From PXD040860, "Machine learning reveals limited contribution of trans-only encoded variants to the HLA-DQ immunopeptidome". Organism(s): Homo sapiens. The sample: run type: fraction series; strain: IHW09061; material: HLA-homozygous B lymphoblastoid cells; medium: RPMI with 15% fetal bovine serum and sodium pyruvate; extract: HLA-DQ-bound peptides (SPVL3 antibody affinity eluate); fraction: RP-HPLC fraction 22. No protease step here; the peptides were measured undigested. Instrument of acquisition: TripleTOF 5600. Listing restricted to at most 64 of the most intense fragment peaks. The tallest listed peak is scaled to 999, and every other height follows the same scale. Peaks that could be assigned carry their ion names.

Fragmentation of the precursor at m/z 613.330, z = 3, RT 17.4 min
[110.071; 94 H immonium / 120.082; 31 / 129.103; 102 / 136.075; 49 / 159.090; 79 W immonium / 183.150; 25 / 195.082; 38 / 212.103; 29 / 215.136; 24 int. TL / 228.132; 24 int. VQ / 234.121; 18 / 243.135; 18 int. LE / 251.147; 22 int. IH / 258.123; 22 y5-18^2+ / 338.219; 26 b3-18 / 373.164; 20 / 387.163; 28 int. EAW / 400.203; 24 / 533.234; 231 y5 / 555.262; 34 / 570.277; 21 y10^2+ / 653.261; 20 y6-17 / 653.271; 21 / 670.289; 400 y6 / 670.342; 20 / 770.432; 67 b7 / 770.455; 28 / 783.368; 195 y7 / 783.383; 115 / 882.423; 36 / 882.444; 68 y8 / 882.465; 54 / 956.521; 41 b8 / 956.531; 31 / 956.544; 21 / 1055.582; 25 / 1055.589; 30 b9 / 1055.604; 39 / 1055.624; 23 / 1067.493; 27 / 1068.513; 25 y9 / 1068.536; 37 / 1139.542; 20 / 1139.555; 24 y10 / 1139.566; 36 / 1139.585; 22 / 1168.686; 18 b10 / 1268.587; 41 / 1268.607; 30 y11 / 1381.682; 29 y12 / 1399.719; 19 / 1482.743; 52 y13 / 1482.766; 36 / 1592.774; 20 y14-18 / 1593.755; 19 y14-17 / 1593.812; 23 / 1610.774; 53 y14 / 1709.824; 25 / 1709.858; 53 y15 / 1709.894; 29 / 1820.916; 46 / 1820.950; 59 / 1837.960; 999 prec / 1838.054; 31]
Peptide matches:
- KVQTLEAWVIHGGRED (confidence 99%)
Molecular formula: C81H128N24O25
Explained intensity: 69%
Backbone bonds with an ion: 11 of 15
Precursor neutral mass: 1836.968 Da
Stretches of unproven order: G12-D16